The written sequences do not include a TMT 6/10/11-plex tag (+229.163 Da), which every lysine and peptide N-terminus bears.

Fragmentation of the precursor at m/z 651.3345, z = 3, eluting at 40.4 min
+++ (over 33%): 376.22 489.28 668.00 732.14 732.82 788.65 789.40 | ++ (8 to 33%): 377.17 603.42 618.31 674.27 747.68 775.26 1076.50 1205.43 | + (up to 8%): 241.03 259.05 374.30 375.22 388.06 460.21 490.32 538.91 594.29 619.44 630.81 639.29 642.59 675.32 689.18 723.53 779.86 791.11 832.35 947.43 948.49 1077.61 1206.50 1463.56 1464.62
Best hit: VMDVTGDEEEEIK, almost certain, 99%
Precursor error: -2.3 ppm
Backbone bonds with an ion: 11 of 12
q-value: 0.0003
Protein match: TRAF2 and NCK-interacting protein kinase (TNIK, Q9UKE5)
Protein positions: 55-67
Precursor neutral mass: 1950.982 Da
Assigned peaks: y4++ at 374.30; y1 at 376.22; y1 iso1 at 377.17; b2 at 460.21; y2 at 489.28; y2 iso1 at 490.32; b8++ at 538.91; b9-H2O++ at 594.29; b9++ at 603.42; y3 at 618.31; y3 iso1 at 619.44; y9-H2O++ at 630.81; b10++ at 668.00; b4 at 674.27; b4 iso1 at 675.32; y10++ at 689.18; b11++ at 732.82; b5 at 775.26; b12-H2O++ at 779.86; b12++ at 788.65; b6 at 832.35; b7 at 947.43; b7 iso1 at 948.49; b8 at 1076.50; b8 iso1 at 1077.61; b9 at 1205.43; b9 iso1 at 1206.50; b11 at 1463.56; b11 iso1 at 1464.62

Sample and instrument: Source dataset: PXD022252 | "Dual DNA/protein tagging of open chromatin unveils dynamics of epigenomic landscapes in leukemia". Taxonomy: Homo sapiens. Sample conditions: material: nuclear lysate; extract: streptavidin enrichment of biotin-tagged chromatin proteins. Digested with trypsin. Mass spectrometer LTQ Orbitrap, fragmentation CID. Fragments were measured at unit resolution, so match them within 0.5 m/z.